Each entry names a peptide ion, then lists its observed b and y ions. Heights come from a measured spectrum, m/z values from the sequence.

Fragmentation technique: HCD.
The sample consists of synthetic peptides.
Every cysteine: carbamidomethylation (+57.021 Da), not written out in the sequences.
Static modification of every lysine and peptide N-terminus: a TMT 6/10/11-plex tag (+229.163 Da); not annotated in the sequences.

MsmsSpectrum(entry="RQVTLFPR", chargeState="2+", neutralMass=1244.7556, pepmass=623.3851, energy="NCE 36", ms2={
    175.119: (908, "y1"),
    272.172: (636, "y2"),
    357.727: (272, "b4++"),
    386.271: (545, "b1"),
    414.269: (545, "b5++"),
    419.240: (182, "y3"),
    487.803: (908, "b6++"),
    514.330: (136, "b2"),
    532.324: (136, "y4"),
    536.329: (409, "b7++"),
    613.398: (91, "b3"),
    633.372: (182, "y5"),
    714.446: (182, "b4"),
    732.440: (272, "y6"),
    827.530: (545, "b5"),
    860.499: (999, "y7"),
    974.598: (999, "b6")
})

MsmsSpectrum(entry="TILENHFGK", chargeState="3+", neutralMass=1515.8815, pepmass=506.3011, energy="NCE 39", ms2={
    331.218: (140, "b1"),
    359.216: (90, "y4++"),
    376.276: (120, "y1"),
    416.237: (20, "y5++"),
    433.297: (999, "y2"),
    444.302: (280, "b2"),
    469.269: (100, "b6++"),
    537.301: (10, "y7++"),
    557.386: (250, "b3"),
    580.366: (709, "y3"),
    686.429: (400, "b4"),
    717.424: (40, "y4"),
    800.472: (430, "b5"),
    831.467: (10, "y5"),
    937.530: (10, "b6")
})

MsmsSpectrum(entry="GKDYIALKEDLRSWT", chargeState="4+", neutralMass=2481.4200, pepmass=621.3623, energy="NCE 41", ms2={
    120.066: (60, "y1"),
    287.192: (20, "b1"),
    306.145: (20, "y2"),
    322.728: (30, "b2++"),
    380.242: (999, "b3++"),
    461.774: (230, "b4++"),
    518.316: (170, "b5++"),
    526.339: (60, "b8+++"),
    553.834: (180, "b6++"),
    569.353: (50, "b9+++"),
    607.696: (569, "b10+++"),
    610.376: (80, "b7++"),
    632.348: (20, "y8++"),
    645.390: (80, "b11+++"),
    662.362: (509, "y5"),
    688.890: (10, "y9++"),
    724.409: (40, "y10++"),
    726.435: (10, "b13+++"),
    759.477: (30, "b3"),
    780.951: (20, "y11++"),
    862.483: (50, "y12++"),
    906.432: (30, "y7"),
    911.040: (10, "b10++"),
    922.540: (20, "b4"),
    967.582: (10, "b11++"),
    1035.624: (30, "b5"),
    1106.661: (10, "b6")
})

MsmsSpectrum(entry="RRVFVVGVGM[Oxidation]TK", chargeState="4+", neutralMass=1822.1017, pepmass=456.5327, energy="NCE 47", ms2={
    321.224: (50, "b3++"),
    376.276: (999, "y1"),
    394.758: (200, "b4++"),
    444.292: (140, "b5++"),
    477.323: (509, "y2"),
    493.827: (140, "b6++"),
    522.337: (500, "b7++"),
    571.872: (60, "b8++"),
    600.382: (110, "b9++"),
    1043.668: (40, "b7")
})

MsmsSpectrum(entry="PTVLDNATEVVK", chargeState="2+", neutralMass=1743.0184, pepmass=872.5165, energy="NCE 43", ms2={
    327.223: (40, "b1"),
    376.276: (959, "y1"),
    428.271: (999, "b2"),
    475.344: (480, "y2"),
    527.339: (639, "b3"),
    574.413: (220, "y3"),
    640.423: (300, "b4"),
    703.455: (90, "y4"),
    755.450: (659, "b5"),
    804.503: (90, "y5"),
    869.493: (290, "b6"),
    875.540: (50, "y6"),
    940.530: (120, "b7"),
    989.583: (70, "y7"),
    1041.578: (70, "b8"),
    1104.610: (30, "y8"),
    1170.620: (120, "b9"),
    1217.694: (30, "y9"),
    1269.689: (30, "b10")
})

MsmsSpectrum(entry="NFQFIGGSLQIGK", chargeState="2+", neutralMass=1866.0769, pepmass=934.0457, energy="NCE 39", ms2={
    344.213: (759, "b1"),
    376.276: (789, "y1"),
    433.297: (849, "y2"),
    491.282: (470, "b2"),
    546.381: (549, "y3"),
    619.340: (999, "b3"),
    674.440: (280, "y4"),
    766.409: (839, "b4"),
    787.524: (110, "y5"),
    874.556: (150, "y6"),
    879.493: (350, "b5"),
    931.577: (200, "y7"),
    936.514: (120, "b6"),
    988.599: (539, "y8"),
    993.536: (100, "b7"),
    1080.568: (180, "b8"),
    1101.683: (130, "y9"),
    1193.652: (120, "b9"),
    1321.710: (140, "b10")
})

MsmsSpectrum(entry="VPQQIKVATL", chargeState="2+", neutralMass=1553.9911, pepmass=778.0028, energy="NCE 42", ms2={
    233.150: (20, "y2"),
    329.239: (999, "b1"),
    426.291: (20, "b2"),
    554.350: (50, "b3"),
    576.879: (180, "b6++"),
    626.413: (70, "b7++"),
    661.932: (60, "b8++"),
    682.409: (130, "b4"),
    760.513: (250, "y5"),
    795.493: (90, "b5"),
    873.597: (100, "y6"),
    1001.656: (70, "y7"),
    1129.714: (40, "y8"),
    1226.767: (260, "y9")
})

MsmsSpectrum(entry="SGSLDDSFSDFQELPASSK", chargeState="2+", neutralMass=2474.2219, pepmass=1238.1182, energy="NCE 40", ms2={
    317.202: (140, "b1"),
    374.224: (90, "b2"),
    376.276: (250, "y1"),
    461.256: (250, "b3"),
    463.308: (260, "y2"),
    550.340: (270, "y3"),
    574.340: (130, "b4"),
    621.377: (70, "y4"),
    689.367: (440, "b5"),
    718.430: (999, "y5"),
    804.394: (639, "b6"),
    831.514: (190, "y6"),
    891.426: (210, "b7"),
    960.556: (80, "y7"),
    1038.494: (110, "b8"),
    1088.615: (40, "y8"),
    1125.526: (60, "b9"),
    1235.683: (70, "y9"),
    1240.553: (460, "b10"),
    1350.710: (20, "y10"),
    1387.621: (80, "b11"),
    1437.742: (10, "y11"),
    1515.680: (90, "b12"),
    1644.723: (100, "b13"),
    1757.807: (30, "b14")
})

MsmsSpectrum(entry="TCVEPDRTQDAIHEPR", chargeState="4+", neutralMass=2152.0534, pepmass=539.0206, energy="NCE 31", ms2={
    175.119: (48, "y1"),
    269.640: (761, "y4++"),
    272.172: (714, "y2"),
    326.182: (95, "y5++"),
    361.701: (238, "y6++"),
    401.214: (238, "y3"),
    408.214: (48, "y10+++"),
    478.908: (333, "y12+++"),
    491.249: (333, "b2"),
    538.273: (904, "y4"),
    584.956: (143, "b13+++"),
    590.317: (333, "b3"),
    627.970: (238, "b14+++"),
    651.357: (95, "y5"),
    716.340: (999, "b10++"),
    717.858: (761, "y12++"),
    719.360: (285, "b4"),
    722.394: (48, "y6"),
    751.859: (951, "b11++"),
    782.379: (95, "y13++"),
    808.401: (666, "b12++"),
    931.439: (48, "b6")
})

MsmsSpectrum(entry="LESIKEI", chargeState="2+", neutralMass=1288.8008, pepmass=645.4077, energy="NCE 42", ms2={
    343.254: (799, "b1"),
    472.297: (799, "b2"),
    515.339: (230, "b5++"),
    559.329: (999, "b3"),
    579.860: (270, "b6++"),
    618.402: (669, "y3"),
    672.413: (569, "b4"),
    731.486: (190, "y4"),
    818.518: (340, "y5"),
    947.561: (430, "y6")
})

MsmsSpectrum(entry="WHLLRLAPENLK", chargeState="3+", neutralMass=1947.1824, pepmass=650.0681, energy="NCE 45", ms2={
    277.158: (280, "b2++"),
    333.700: (190, "b3++"),
    376.276: (829, "y1"),
    390.242: (50, "b4++"),
    415.253: (50, "y5++"),
    416.250: (440, "b1"),
    468.292: (150, "b5++"),
    489.360: (230, "y2"),
    524.835: (30, "b6++"),
    553.308: (999, "b2"),
    603.403: (310, "y3"),
    666.393: (400, "b3"),
    673.401: (120, "b9++"),
    698.448: (40, "y10++"),
    730.422: (60, "b10++"),
    732.445: (150, "y4"),
    766.977: (70, "y11++"),
    779.477: (190, "b4"),
    829.498: (460, "y5"),
    900.535: (110, "y6"),
    935.578: (70, "b5"),
    1013.619: (50, "y7")
})

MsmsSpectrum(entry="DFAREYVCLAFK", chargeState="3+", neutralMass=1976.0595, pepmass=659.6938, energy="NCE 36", ms2={
    345.197: (300, "b1"),
    360.206: (160, "b4++"),
    376.276: (859, "y1"),
    424.727: (150, "b5++"),
    492.266: (180, "b2"),
    506.258: (180, "b6++"),
    523.344: (769, "y2"),
    555.793: (130, "b7++"),
    563.303: (160, "b3"),
    594.381: (999, "y3"),
    635.808: (460, "b8++"),
    692.350: (330, "b9++"),
    707.465: (360, "y4"),
    727.869: (360, "b10++"),
    743.408: (60, "y10++"),
    801.403: (130, "b11++"),
    816.942: (669, "y11++"),
    867.496: (559, "y5"),
    966.564: (120, "y6"),
    1110.578: (110, "b7"),
    1129.628: (120, "y7"),
    1258.670: (70, "y8"),
    1383.693: (80, "b9"),
    1454.730: (70, "b10")
})

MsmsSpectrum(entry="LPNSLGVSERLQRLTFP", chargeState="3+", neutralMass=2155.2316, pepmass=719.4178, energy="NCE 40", ms2={
    116.071: (649, "y1"),
    263.139: (230, "y2"),
    343.254: (999, "b1"),
    381.219: (50, "y6++"),
    440.307: (20, "b2"),
    515.811: (90, "y8++"),
    554.350: (160, "b3"),
    580.333: (20, "y9++"),
    633.372: (40, "y5"),
    641.382: (300, "b4"),
    641.869: (40, "b10++"),
    698.411: (20, "b11++"),
    701.894: (30, "y12++"),
    754.466: (80, "b5"),
    758.436: (20, "y13++"),
    761.430: (40, "y6"),
    762.441: (60, "b12++"),
    801.952: (40, "y14++"),
    811.488: (180, "b6"),
    858.973: (120, "y15++"),
    874.515: (90, "y7"),
    907.500: (410, "y16++"),
    910.556: (40, "b7"),
    997.588: (20, "b8"),
    1030.616: (20, "y8"),
    1126.631: (20, "b9")
})

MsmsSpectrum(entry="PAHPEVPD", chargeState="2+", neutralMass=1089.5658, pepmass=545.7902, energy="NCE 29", ms2={
    231.098: (879, "y2"),
    316.690: (20, "b4++"),
    330.166: (110, "y3"),
    381.211: (999, "b5++"),
    398.260: (70, "b2"),
    430.745: (879, "b6++"),
    479.271: (40, "b7++"),
    535.319: (490, "b3"),
    556.261: (50, "y5"),
    761.414: (160, "b5"),
    860.483: (300, "b6")
})